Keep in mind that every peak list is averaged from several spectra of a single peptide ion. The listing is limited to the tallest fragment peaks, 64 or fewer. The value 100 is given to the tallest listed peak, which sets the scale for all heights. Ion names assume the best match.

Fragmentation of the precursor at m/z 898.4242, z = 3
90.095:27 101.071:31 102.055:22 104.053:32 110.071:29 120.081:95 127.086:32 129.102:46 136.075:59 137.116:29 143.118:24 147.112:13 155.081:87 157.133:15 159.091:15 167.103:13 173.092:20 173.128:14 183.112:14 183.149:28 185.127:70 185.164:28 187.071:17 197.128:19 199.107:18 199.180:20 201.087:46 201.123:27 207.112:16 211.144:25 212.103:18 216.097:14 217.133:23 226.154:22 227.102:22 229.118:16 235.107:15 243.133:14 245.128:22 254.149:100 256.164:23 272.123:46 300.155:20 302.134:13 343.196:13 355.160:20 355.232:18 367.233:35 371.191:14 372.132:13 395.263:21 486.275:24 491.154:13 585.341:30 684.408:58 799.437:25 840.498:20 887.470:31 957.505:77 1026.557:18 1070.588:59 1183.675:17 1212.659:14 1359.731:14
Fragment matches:
  201.09 b2 +AE
  272.12 b3 +A
  371.19 b4 +V
  173.09 a2
  343.20 a4
  101.07 immonium Q
  102.06 immonium E
  104.05 immonium M
Ranking:
  AEAVCSQDAM[Carbamidomethyl]DDIILASDVVM[Carbamidomethyl]VAR[Carbamidomethyl] | 40%
  AEAVCSQDAMDDIILASD[Carbamidomethyl]VVM[Carbamidomethyl]VAR[Carbamidomethyl] | 5%
These differ only in where the modification sits.

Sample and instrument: Source species: Escherichia coli. Fragmented using HCD.